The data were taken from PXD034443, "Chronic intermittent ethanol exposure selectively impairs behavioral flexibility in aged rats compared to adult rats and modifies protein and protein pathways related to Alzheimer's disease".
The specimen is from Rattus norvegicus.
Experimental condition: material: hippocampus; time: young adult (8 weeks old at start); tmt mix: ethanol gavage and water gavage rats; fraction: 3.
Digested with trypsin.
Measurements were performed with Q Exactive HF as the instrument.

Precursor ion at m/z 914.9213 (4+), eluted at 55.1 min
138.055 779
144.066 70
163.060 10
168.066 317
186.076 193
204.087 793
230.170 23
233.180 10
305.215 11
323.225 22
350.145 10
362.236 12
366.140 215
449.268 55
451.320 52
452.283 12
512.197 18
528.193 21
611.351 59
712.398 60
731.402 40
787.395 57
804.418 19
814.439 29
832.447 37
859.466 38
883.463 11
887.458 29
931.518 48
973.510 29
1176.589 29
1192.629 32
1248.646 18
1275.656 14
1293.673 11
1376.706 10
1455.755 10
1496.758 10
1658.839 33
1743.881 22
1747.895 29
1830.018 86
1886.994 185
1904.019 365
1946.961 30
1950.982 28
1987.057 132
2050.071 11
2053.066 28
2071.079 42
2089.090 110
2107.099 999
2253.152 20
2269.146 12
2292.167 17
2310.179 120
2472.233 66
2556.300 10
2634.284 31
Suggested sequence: [TMTpro]-GSPGQTVNFTC[Carbamidomethyl]K[TMTpro] carrying about 1753 Da of N-glycan of unsettled composition - very likely, 90%
Observed mass: 3655.656 Da
Fragment annotation: 138.055 oxonium HexNAc fragment; 144.066 oxonium HexNAc fragment; 168.066 oxonium HexNAc-2H2O; 186.076 oxonium HexNAc-H2O; 204.087 oxonium HexNAc; 305.215 cleaved tag; 362.236 b1; 366.140 oxonium HexHexNAc; 449.268 b2; 451.320 y1; 512.197 oxonium HexHexNAcFuc; 528.193 oxonium Hex2HexNAc; 611.351 y2; 712.398 y3; 731.402 b5; 814.439 b6-H2O; 832.447 b6; 859.466 y4; 931.518 b7; 973.510 y5; 1192.629 b9; 1275.656 b10-H2O; 1293.673 b10; 1455.755 y10; 1904.019 Y0; 2107.099 Y1; 2253.152 Y1+Fuc; 2310.179 Y2; 2472.233 Y3; 2634.284 Y4